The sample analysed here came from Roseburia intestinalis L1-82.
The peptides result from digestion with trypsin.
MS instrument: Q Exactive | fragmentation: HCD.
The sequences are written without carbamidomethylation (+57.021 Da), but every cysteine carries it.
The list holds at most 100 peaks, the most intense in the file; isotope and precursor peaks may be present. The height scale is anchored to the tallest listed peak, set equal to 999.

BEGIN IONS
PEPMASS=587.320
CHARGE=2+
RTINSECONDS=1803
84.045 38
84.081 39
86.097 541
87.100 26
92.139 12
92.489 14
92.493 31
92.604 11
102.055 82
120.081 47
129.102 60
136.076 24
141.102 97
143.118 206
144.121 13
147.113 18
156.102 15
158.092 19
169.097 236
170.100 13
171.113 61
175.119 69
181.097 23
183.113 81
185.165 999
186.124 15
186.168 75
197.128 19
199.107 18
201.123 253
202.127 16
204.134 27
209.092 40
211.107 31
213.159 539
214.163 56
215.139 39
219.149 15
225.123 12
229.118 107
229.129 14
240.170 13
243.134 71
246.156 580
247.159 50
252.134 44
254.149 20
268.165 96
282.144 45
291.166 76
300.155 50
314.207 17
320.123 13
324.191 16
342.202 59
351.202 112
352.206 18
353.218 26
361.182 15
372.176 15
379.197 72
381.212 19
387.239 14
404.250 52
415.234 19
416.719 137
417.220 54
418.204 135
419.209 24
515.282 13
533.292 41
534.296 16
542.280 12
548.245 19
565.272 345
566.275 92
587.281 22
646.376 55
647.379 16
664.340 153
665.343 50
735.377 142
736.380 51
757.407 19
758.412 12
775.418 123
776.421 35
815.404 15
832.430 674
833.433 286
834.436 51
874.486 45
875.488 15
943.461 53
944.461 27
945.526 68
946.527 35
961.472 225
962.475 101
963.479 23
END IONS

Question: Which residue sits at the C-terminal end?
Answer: Arginine (R).

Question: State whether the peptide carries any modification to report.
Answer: The answer is no.

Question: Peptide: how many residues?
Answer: The peptide has 11 residues.

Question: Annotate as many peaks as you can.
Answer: imm E-H2O = 84.045, imm L/I = 86.097, imm L/I isotope = 87.100, imm E = 102.055, imm F = 120.081, int. PA-CO = 141.102, int. AV-CO = 143.118, int. AV-CO isotope = 144.121, y(1)-NH3 = 158.092, int. PA = 169.097, int. PA isotope = 170.100, int. AV = 171.113, y(1) = 175.119, a(2) = 185.165, a(2) isotope = 186.168, b(2) = 213.159, b(2) isotope = 214.163, int. IE-CO = 215.139, int. IE-H2O = 225.123, y(2)-NH3 = 229.129, int. IE = 243.134, y(2) = 246.156, y(2) isotope = 247.159, int. PAV = 268.165, a(3) = 314.207, int. FGD = 320.123, b(3)-H2O = 324.191, b(3) = 342.202, y(3) = 361.182, int. PAVF = 415.234, y(8)++ = 416.719, y(8)++ isotope = 417.220, y(4) = 418.204, y(4) isotope = 419.209, y(5)-NH3 = 548.245, y(5) = 565.272, y(5) isotope = 566.275, int. PAVFGD = 587.281, y(6) = 664.340, y(6) isotope = 665.343, y(7) = 735.377, y(7) isotope = 736.380, y(8)-NH3 = 815.404, y(8) = 832.430, y(8) isotope = 833.433, y(8) 2nd isotope = 834.436, y(9)-H2O = 943.461, y(9)-H2O isotope = 944.461, y(9) = 961.472, y(9) isotope = 962.475, y(9) 2nd isotope = 963.479

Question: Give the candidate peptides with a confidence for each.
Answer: VIEPAVFGDAR
Match confidence: 99%